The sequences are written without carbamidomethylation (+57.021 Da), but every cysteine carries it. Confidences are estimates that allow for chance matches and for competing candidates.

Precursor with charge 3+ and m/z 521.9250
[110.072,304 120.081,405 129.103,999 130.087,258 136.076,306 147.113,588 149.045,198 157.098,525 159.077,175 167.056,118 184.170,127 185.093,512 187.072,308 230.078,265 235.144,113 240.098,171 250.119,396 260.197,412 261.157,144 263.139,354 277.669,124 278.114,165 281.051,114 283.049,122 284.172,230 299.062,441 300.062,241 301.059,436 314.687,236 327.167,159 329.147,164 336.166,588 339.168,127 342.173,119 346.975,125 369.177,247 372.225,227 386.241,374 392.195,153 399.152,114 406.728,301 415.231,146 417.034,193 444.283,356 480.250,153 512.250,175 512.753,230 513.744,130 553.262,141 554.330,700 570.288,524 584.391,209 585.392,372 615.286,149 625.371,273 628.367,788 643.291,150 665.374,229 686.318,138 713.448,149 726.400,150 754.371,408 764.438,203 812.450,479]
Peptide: KANTFSDQM(+15.99)QLHK
Confidence: 0.90
Also possible: none
Molecular formula: C66H106N20O22S; Theoretical neutral mass: 1562.7511 Da; Intensity explained: 17%; Protein: Small ribosomal subunit protein uS14c (rps14, D1J7A5); Observed mass: 1562.753 Da; Residues the ladder does not order: K1-T4, F5-L11
Peak identities:
- 147.113: y(1)+
- 284.172: y(2)+
- 415.231: b(4)+
- 129.103: y(1)-H2O+
- 130.087: y(1)-NH3+
- 392.195: y(6)-NH3++
- 110.072: H immonium
- 120.081: F immonium

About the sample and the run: The analysed material came from Ectocarpus siliculosus. Recorded for this sample: strain: Ec32; material: histones from isolated nuclei; extract: acid-extracted histones, SDS-PAGE gel band, protease digest. The digesting enzyme was trypsin. Run on Q Exactive HF-X, fragmented with HCD.